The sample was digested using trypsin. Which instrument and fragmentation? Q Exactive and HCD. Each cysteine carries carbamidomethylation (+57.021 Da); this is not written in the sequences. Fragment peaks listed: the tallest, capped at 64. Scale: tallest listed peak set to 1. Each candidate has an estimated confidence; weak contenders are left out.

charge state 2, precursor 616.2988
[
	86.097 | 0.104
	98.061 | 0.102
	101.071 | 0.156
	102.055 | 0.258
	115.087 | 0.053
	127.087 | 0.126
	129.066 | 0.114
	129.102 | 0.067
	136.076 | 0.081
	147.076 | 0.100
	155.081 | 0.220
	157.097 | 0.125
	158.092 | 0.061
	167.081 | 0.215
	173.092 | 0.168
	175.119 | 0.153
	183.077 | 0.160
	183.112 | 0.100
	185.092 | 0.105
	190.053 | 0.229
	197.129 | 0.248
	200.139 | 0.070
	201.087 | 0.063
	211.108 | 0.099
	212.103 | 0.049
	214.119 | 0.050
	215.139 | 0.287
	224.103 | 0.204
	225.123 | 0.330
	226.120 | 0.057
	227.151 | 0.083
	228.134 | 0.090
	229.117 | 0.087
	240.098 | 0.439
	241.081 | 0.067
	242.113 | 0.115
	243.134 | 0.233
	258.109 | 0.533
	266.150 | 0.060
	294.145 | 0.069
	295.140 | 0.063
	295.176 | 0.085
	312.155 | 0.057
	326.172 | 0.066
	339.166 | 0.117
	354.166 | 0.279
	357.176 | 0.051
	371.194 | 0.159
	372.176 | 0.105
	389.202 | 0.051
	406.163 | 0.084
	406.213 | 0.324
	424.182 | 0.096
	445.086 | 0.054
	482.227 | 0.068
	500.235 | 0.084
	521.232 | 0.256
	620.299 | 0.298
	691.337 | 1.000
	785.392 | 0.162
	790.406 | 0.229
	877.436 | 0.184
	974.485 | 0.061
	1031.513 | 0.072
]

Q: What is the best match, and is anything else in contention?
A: EAGPSVAVDSSGR
Assignment confidence: confident, 99%
Other candidates: n/a

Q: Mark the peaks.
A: 175.119 [y1], 521.232 [y5], 620.299 [y6], 691.337 [y7], 790.406 [y8], 877.436 [y9], 974.485 [y10], 1031.513 [y11], 201.087 [b2], 258.109 [b3], 158.092 [y1-NH3], 183.077 [b2-H2O], 240.098 [b3-H2O], 424.182 [b5-H2O], 102.055 [a1], 173.092 [a2], 101.071 [internal AG-CO], 127.087 [internal GP-CO], 129.066 [internal AG], 155.081 [internal GP], 157.097 [internal PS-CO], 167.081 [internal PS-H2O], 185.092 [internal PS], 224.103 [internal GPS-H2O], 226.120 [internal AGP], 242.113 [internal GPS]

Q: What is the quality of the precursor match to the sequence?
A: The error is -0.8 ppm, given a calculated m/z of 616.2993.

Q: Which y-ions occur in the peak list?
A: y1, y5, y6, y7, y8, y9, y10 and y11.

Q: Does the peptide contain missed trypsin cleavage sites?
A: Zero missed sites.